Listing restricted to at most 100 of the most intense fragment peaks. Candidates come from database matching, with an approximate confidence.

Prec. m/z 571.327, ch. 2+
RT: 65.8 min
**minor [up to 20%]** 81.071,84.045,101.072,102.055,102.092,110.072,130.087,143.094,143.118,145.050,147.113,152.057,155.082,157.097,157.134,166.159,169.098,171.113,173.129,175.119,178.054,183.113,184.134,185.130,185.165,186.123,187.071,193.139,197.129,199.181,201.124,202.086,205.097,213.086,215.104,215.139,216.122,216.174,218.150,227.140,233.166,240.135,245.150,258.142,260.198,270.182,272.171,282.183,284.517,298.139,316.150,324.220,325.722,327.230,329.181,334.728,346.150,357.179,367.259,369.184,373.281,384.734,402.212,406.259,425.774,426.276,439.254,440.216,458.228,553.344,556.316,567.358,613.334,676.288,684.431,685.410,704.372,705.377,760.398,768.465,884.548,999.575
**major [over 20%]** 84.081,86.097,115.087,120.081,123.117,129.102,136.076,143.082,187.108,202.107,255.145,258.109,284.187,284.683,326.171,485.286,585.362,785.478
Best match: AADVTVPDLLK
How sure: 0.99
Elemental formula: C51H88N12O17 | Explained intensity: 42% | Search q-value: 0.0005 | Protein match: Uncharacterized protein (Esi_0042_0127, D7G0T4) | Position in protein: 43-53 | Observed mass: 1140.639 Da | Residues the ladder does not order: P7-D8
Ions assigned:
ion	m/z
y1	147.113
y2	260.198
y3	373.281
y5	585.362
y6	684.431
y7	785.478
y8	884.548
y9	999.575
b2	143.082
b3	258.109
b4	357.179
b5	458.228
y1-H2O	129.102
y1-NH3	130.087
b5-H2O	440.216
a2	115.087
a4	329.181
int(DVT-H2O)	298.139
int(DVT)	316.150
int(PDL)	326.171
int(PDLL)	439.254
imm K-NH3	84.081
imm L/I	86.097

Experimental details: Sample organism: Ectocarpus siliculosus. Peptides were produced with trypsin as the protease. Instrument = Q Exactive HF-X; fragmentation = HCD.